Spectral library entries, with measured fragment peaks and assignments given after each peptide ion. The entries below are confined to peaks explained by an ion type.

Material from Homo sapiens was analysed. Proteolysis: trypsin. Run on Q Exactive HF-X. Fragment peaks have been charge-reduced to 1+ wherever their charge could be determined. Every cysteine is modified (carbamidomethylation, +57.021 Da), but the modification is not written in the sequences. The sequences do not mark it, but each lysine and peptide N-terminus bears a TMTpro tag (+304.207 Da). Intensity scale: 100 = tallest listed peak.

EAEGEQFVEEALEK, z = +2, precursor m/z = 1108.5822
120.081 = 9.1 [imm(F)]
305.214 = 46.3 [tag ion]
406.263 = 12.4 [a1]
434.257 = 66.0 [b1]
451.320 = 100.0 [y1]
477.301 = 5.4 [a2]
505.296 = 30.9 [b2]
562.354 = 8.1 [y2-H2O]
580.364 = 46.3 [y2]
606.343 = 5.5 [a3]
634.337 = 46.0 [b3]
691.359 = 14.8 [b4]
693.447 = 33.2 [y3]
764.484 = 40.3 [y4]
792.410 = 11.7 [a5]
820.402 = 53.4 [b5]
875.515 = 6.2 [y5-H2O]
893.526 = 28.9 [y5]
920.465 = 5.6 [a6]
948.460 = 63.9 [b6]
1004.560 = 8.0 [y6-H2O]
1022.571 = 34.8 [y6]
1067.531 = 20.0 [a7]
1095.529 = 64.2 [b7]
1099.580 = 6.9 [p-H2O²⁺]
1121.640 = 19.8 [y7]
1166.601 = 5.9 [a8]
1194.598 = 47.1 [b8]
1268.706 = 11.7 [y8]
1323.639 = 33.4 [b9]
1452.682 = 39.6 [b10]
1523.719 = 24.8 [b11]
1582.826 = 9.6 [y11]
1636.805 = 13.7 [b12]
1765.845 = 11.7 [b13]
1782.911 = 5.9 [y13]
P(correct): 99%

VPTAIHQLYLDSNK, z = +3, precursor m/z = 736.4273
110.072 = 100.0 [imm(H)]
136.076 = 5.6 [imm(Y)]
214.155 = 4.2 [QL-CO internal]
242.150 = 3.8 [QL internal]
251.150 = 3.1 [IH internal]
252.135 = 1.8 [PTA-H2O internal]
266.125 = 21.6 [HQ internal]
270.145 = 3.9 [PTA internal]
305.214 = 14.4 [tag ion]
376.288 = 12.8 [a1]
379.209 = 8.7 [IHQ internal]
383.229 = 2.8 [PTAI internal]
404.283 = 67.8 [b1]
405.213 = 2.8 [QLY internal]
451.321 = 14.7 [y1]
492.293 = 3.2 [IHQL internal]
520.288 = 3.6 [PTAIH internal]
542.274 = 2.0 [HQLY internal]
565.364 = 9.9 [y2]
582.857 = 14.8 [b8²⁺]
602.384 = 9.6 [b3]
645.426 = 4.6 [a4]
648.346 = 4.9 [PTAIHQ internal]
652.396 = 29.2 [y3]
655.411 = 10.5 [b4-H2O]
673.421 = 56.6 [b4]
758.510 = 6.8 [a5]
767.423 = 23.3 [y4]
786.506 = 81.2 [b5]
880.507 = 21.2 [y5]
895.569 = 7.7 [a6]
923.564 = 50.5 [b6]
1023.629 = 8.9 [a7]
1033.611 = 2.6 [b7-H2O]
1043.570 = 21.7 [y6]
1051.623 = 69.4 [b7]
1156.656 = 11.3 [y7]
1267.691 = 3.9 [y8-NH3]
1284.711 = 3.2 [y8]
1299.774 = 4.3 [a9]
1327.770 = 5.2 [b9]
1421.771 = 3.2 [y9]
P(correct): 99%